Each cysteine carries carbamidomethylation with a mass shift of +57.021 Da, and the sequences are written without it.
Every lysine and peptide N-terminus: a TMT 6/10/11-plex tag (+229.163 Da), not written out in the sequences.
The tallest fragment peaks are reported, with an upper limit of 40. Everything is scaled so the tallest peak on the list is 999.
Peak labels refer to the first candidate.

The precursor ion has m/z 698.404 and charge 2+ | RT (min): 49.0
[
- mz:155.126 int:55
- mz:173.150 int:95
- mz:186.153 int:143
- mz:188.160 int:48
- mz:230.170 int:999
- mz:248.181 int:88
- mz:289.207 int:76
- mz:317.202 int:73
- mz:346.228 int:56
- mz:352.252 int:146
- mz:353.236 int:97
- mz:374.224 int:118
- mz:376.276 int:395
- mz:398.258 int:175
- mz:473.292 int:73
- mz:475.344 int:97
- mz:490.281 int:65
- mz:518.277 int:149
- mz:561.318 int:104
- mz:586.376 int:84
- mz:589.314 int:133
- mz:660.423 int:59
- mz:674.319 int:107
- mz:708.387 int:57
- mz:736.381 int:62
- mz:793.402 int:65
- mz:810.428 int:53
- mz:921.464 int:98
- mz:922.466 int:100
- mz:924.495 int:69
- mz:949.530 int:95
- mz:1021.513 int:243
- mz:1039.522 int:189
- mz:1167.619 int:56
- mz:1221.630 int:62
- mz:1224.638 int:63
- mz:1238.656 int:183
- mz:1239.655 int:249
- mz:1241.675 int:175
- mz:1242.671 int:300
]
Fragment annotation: 230.17 is intact tag, 289.21 is a1, 317.20 is b1, 346.23 is a2, 374.22 is b2, 376.28 is y1, 475.34 is y2, 490.28 is a4, 518.28 is b4, 561.32 is a5, 586.38 is y3-NH3, 589.31 is b5, 660.42 is y4, 708.39 is a6, 736.38 is b6, 793.40 is b7, 921.46 is b8, 922.47 is b8 isotope
Leading candidate: SGGSAFGQVK (secure)
Modifications: only the fixed ones
Matched intensity: 50%
Backbone bonds with an ion: 8 of 9
Measured neutral mass: 1394.793 Da
Residues whose order the peaks leave open: G3-S4

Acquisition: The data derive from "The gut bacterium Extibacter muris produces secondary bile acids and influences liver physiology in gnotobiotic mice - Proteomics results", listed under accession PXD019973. Species of origin: Mus musculus. Digestion of the proteins employed trypsin. Instrument | Q Exactive HF.